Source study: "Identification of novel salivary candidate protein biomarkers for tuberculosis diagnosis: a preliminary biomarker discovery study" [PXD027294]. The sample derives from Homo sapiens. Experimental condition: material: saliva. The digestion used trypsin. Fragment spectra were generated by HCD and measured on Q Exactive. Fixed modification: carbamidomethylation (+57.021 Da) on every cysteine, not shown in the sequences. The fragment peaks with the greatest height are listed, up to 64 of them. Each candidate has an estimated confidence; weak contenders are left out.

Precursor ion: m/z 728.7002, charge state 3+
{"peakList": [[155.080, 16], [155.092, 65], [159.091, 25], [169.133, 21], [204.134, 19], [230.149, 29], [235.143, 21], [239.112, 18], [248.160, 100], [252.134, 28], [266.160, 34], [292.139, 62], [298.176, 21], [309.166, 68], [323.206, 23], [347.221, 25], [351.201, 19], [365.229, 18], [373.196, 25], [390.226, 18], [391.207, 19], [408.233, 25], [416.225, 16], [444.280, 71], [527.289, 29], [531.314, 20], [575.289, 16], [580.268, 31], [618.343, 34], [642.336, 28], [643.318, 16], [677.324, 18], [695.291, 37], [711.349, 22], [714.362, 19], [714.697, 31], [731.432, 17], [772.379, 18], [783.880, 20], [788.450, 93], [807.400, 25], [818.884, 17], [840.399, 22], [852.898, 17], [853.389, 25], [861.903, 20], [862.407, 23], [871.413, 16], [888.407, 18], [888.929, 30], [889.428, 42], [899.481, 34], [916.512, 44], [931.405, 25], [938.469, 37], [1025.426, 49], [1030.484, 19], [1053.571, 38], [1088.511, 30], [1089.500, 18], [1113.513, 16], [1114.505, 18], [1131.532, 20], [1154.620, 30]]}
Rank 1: HK(carb)VYACEVTHQGLSSPVTK
Chance of being right: 85%
Mods: carbamylation on K2
Molecular formula: C94H150N28O30S
Mass error: -0.3 ppm
Explained intensity: 61%
Cleavages seen: 14 of 18
Precursor neutral mass: 2183.079 Da
Explained peaks: y2-H2O = 230.149, internal TH = 239.112, y2 = 248.160, y5^2 = 266.160, b2-NH3 = 292.139, internal PVT = 298.176, b2 = 309.166, b3-H2O = 390.226, b3-NH3 = 391.207, b3 = 408.233, y4 = 444.280, y10^2 = 527.289, y5 = 531.314, y6 = 618.343, b5 = 642.336, y7 = 731.432, b13^2 = 783.880, y8 = 788.450, y15^2 = 807.400, b14-NH3^2 = 818.884, b15-H2O^2 = 861.903, b15-NH3^2 = 862.407, y16^2 = 888.929, y16^2 iso1 = 889.428, y9-NH3 = 899.481, y9 = 916.512, b7 = 931.405, y17^2 = 938.469, b8 = 1030.484, y10 = 1053.571, b9-H2O = 1113.513, b9-NH3 = 1114.505, b9 = 1131.532, y11 = 1154.620